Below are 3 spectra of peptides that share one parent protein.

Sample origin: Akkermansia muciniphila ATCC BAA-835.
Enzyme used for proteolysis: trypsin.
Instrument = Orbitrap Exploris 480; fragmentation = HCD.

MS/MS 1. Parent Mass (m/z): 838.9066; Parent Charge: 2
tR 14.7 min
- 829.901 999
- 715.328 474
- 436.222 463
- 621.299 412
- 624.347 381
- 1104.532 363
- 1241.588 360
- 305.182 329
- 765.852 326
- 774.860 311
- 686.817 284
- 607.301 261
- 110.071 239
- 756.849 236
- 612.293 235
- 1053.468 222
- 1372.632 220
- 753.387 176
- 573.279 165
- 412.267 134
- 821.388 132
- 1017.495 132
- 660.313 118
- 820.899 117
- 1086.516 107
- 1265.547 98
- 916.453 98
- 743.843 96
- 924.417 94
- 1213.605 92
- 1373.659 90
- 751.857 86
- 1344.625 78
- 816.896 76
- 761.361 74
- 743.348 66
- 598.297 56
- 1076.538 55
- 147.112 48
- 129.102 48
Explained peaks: imm(H) 110.071, y1-H2O 129.102, y1 147.112, y3 305.182, b4 412.267, y4 436.222, y5 573.279, b11-H2O++ 612.293, b11++ 621.299, b6 624.347, y6 660.313, b12++ 686.817, b13++ 715.328, y7-H2O 743.348, y14-H2O++ 751.857, b7 753.387, b14-H2O++ 756.849, y7 761.361, b14++ 765.852, p-H2O++ 829.901, b8 916.453, y8 924.417, b9 1017.495, y9 1053.468, a10 1076.538, b10-H2O 1086.516, b10 1104.532, b11 1241.588, y11 1265.547, b12 1372.632
Rank 1: RIAAPDEYTSHMGTK (confident)

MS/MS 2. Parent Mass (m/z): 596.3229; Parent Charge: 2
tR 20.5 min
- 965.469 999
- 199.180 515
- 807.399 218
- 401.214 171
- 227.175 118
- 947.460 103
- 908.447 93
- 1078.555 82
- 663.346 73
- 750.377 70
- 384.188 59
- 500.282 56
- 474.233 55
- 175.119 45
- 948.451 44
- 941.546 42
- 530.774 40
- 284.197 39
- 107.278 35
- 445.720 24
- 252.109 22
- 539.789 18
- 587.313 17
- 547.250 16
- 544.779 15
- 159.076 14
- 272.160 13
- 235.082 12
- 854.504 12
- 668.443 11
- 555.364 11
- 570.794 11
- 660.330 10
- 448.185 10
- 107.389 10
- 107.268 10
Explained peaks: internal GT 159.076, y1 175.119, a2 199.180, b2 227.175, internal IGT 272.160, b3 284.197, y3-NH3 384.188, y3 401.214, y8-H2O++ 445.720, y9-H2O++ 474.233, y4 500.282, y10-H2O++ 530.774, p-H2O++ 587.313, y5 663.346, y6 750.377, y7 807.399, y8 908.447, y9-H2O 947.460, y9 965.469, y10 1078.555
Rank 1: IIGTGSYVPER (confident)

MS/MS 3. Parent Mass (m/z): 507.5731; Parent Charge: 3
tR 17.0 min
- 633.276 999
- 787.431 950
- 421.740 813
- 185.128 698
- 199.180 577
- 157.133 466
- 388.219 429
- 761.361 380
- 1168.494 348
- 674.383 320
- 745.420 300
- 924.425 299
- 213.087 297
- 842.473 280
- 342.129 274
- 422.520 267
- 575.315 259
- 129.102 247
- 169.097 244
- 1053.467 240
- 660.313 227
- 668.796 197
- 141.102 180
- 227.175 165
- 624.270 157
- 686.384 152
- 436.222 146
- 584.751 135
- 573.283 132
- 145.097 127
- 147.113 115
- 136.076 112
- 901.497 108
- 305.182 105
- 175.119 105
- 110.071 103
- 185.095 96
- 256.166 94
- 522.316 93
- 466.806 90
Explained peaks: imm(H) 110.071, y1-H2O 129.102, imm(Y) 136.076, internal AP-CO 141.102, y1 147.113, a2 157.133, internal AP 169.097, b2 185.128, internal PD 213.087, b3 256.166, y3 305.182, internal PDE 342.129, y11+++ 422.520, y4 436.222, y5 573.283, y10++ 584.751, y11-H2O++ 624.270, y11++ 633.276, y6 660.313, y12++ 668.796, y7 761.361, y8 924.425, y9 1053.467, y10 1168.494
Rank 1: IAAPDEYTSHMGTK (confident)
Apparently also in the isolation window: TAPAVTDAIR/2 at m/z 507.78, with y1 175.119, y5 575.315, y6 674.383, y7 745.420, y8 842.473

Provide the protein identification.
Beta-ketoacyl-[acyl-carrier-protein] synthase III (fabH, B2UPJ0).

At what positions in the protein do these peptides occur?
IIGTGSYVPER (16-26), RIAAPDEYTSHMGTK (54-68), IAAPDEYTSHMGTK (55-68).

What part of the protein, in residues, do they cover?
A total of 26 of 339 residues (8%).